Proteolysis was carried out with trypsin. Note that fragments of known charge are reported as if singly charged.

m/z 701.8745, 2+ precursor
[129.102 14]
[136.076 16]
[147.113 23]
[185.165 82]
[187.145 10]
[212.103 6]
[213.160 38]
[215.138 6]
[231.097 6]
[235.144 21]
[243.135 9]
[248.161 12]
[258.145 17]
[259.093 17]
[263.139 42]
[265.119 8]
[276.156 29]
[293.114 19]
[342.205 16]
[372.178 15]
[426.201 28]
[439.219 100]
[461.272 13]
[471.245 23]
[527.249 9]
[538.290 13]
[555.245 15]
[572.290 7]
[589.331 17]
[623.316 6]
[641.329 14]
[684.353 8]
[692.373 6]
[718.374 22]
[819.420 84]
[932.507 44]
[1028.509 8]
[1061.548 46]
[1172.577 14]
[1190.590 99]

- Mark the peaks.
  y1 +K (147.113), y2 +T (248.161), y4 +NV (461.272), y5 +Q (589.331), y6 +E (718.374), y7 +T (819.420), y8 +I (932.507), y9 +E (1061.548), y10 +E (1190.590), b2 +VI (213.160), b3 +E (342.205), b4 +E (471.245), y1-H2O (129.102), y10-H2O (1172.577), a2 (185.165), internal-IT-CO (187.145), internal-IT (215.138), internal-TE (231.097), internal-IE (243.135), internal-EE (259.093), internal-IEE (372.178)

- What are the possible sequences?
  - VIEEITEQNVTK [almost certain, 99%]

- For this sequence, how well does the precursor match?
  Referenced to the computed m/z of 701.8748, the error is -0.5 ppm.